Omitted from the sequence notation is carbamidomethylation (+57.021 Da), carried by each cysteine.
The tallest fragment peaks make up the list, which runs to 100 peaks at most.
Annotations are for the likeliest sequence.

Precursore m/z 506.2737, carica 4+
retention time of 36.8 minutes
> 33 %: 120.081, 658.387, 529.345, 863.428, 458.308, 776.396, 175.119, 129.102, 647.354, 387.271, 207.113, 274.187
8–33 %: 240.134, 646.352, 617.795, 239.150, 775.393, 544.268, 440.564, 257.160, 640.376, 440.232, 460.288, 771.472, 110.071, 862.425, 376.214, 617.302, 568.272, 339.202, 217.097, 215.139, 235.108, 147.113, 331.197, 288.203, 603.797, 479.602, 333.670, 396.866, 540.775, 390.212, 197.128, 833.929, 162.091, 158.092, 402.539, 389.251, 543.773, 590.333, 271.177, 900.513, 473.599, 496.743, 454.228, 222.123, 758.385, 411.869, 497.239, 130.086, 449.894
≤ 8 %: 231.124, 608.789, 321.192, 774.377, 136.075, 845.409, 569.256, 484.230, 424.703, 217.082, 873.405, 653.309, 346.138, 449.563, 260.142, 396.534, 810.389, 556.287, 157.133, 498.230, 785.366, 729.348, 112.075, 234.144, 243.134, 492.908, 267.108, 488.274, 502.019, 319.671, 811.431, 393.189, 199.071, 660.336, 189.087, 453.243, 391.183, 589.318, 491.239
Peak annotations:
- y1 +R, 175.119
- y2 +V, 274.187
- y3 +I, 387.271
- y4 +A, 458.308
- y5 +A, 529.345
- y6 +E, 658.387
- y7 +I, 771.472
- y8 +E, 900.513
- y12^3+, 479.602
- y14^2+ +DD, 833.929
- y14^3+, 556.287
- b2 +QK, 257.160
- y1-17, 158.092
- y6-18, 640.376
- b2-18, 239.150
- b2-17, 240.134
- b2-18^2+, 120.081
- b3-17, 339.202
- b4-18, 453.243
- b4-17, 454.228
- b5-18, 568.272
- b5-17, 569.256
- b10-18^2+, 617.302
- b10-17^2+, 617.795
- b13-17^2+, 774.377
- precursor-17^4+, 502.019
- EI-28 internal, 215.139
- EI internal, 243.134
- HE internal, 267.108
- immonium H, 110.071
Candidate: QKVDDDRKHEIEAAIVR, 0.99
Mods: none
Formula: C85H144N28O29
Error: +0.1 ppm
Share of listed intensity explained: 47%
Bonds covered: 11 of 16
Protein: Cullin-3 (CUL3, Q13618)
Residues: 693-709
Species: Homo sapiens
Observed mass: 2021.066 Da
Residues whose order the peaks leave open: Q1-K2, D6-H9

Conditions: Sampled organism(s): Homo sapiens. Sample conditions: clinical group: histologically normal; time: adult; material: spinal cord; extract: SDS-PAGE gel protein fractionation; method: gel fractionation, LTQ Orbitrap Elite; fraction: 09. The enzyme used for digestion was trypsin. Fragmentation = HCD.